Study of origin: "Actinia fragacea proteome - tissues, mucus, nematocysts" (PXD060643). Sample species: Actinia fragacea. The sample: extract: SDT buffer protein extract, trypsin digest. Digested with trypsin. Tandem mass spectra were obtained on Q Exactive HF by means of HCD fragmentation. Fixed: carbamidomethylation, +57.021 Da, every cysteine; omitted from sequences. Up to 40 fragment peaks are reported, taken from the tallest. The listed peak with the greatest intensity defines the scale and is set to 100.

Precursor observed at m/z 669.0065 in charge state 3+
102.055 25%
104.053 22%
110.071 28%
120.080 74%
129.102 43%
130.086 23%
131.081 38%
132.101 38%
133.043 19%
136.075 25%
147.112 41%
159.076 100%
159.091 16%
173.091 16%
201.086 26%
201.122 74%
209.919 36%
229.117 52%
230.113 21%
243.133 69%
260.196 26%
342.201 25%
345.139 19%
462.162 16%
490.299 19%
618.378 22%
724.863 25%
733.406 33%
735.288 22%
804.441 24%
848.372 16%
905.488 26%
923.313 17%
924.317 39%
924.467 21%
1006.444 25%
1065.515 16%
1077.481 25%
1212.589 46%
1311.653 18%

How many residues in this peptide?
19 residues in total.

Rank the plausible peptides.
TGADLVHVFCTADSATVIK
Probability correct: 99%

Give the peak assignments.
y1: 147.112
y2: 260.196
y6: 618.378
y7: 733.406
y8: 804.441
y9: 905.488
y10: 1065.515
y11: 1212.589
y12: 1311.653
y13^2: 724.863
b2: 159.076
b3: 230.113
b4: 345.139
y1-H2O: 129.102
y1-NH3: 130.086
a2: 131.081
int(TA): 173.091
int(TV): 201.122
int(DL): 229.117
imm. H: 110.071
imm. F: 120.080
imm. C(cam): 133.043

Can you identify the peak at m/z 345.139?
m/z 345.139 is assigned as b4, that is, the first 4 residues (TGAD), charge 1+.

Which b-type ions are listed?
b2, b3 and b4.